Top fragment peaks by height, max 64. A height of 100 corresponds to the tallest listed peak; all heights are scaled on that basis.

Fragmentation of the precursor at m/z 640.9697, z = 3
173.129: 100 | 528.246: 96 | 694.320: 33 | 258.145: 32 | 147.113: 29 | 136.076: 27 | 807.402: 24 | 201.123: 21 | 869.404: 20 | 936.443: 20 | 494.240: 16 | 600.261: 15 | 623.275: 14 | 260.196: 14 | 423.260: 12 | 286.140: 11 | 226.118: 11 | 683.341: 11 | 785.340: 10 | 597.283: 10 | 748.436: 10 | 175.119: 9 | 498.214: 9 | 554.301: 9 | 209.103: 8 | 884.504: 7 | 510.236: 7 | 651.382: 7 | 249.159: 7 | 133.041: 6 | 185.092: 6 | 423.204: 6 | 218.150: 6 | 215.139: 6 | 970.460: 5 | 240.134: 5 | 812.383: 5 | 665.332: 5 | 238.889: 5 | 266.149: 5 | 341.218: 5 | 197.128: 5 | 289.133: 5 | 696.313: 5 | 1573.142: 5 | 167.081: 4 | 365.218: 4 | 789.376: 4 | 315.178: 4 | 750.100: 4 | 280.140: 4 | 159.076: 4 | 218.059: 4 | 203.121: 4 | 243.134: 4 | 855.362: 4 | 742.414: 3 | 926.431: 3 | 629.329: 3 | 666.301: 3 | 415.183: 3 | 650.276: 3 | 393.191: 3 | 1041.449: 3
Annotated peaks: [(175.12, "y1"), (393.19, "y3"), (494.24, "y4"), (623.28, "y5"), (694.32, "y6"), (807.40, "y7"), (936.44, "y8"), (286.14, "b2"), (415.18, "b3"), (600.26, "b5"), (785.34, "b7"), (289.13, "y2-17"), (258.15, "a2")]
Leading candidate: [+57.0215]-DLENANASLELAETSMR
Assignment confidence: more likely than not
Neutral mass: 1919.887 Da

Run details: The sample was obtained from Schistosoma mansoni. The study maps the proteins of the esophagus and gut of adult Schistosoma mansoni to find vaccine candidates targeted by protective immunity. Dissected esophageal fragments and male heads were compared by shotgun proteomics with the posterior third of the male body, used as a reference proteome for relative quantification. Conditions of this sample: material: esophageal fragment; time: adult, 45 days after mouse infection. Digest: trypsin.